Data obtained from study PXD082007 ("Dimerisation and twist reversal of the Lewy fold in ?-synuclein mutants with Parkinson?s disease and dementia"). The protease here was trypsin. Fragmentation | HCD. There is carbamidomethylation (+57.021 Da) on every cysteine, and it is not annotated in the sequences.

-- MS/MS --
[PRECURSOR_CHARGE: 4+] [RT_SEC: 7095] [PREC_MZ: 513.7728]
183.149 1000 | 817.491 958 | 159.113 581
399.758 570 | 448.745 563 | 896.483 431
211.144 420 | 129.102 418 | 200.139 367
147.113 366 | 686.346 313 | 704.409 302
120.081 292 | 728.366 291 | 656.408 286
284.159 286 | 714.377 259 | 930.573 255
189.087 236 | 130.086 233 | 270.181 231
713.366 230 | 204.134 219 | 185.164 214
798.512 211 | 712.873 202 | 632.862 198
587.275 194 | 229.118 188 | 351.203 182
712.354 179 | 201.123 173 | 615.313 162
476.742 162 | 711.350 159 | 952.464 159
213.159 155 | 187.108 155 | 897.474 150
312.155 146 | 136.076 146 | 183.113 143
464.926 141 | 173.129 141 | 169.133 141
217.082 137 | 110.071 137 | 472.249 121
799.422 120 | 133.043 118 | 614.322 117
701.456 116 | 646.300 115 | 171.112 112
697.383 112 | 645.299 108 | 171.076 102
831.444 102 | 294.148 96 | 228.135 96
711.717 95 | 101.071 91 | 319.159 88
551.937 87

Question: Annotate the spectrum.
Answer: y1 +K 147.113; y4 +THS 472.249; y5 +D 587.275; y5(2+) 294.148; y6 +V 686.346; y7 +L 799.422; y8 +P 896.483; y8(2+) 448.745; b2 +NL 228.135; b5 +RET 614.322; b6 +N 728.366; y1-H2O 129.102; y1-NH3 130.086; b6-NH3 711.350; a2 200.139; Imm-H 110.071

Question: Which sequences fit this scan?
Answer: NLRETNLDSLPLVDTHSK, probability 99%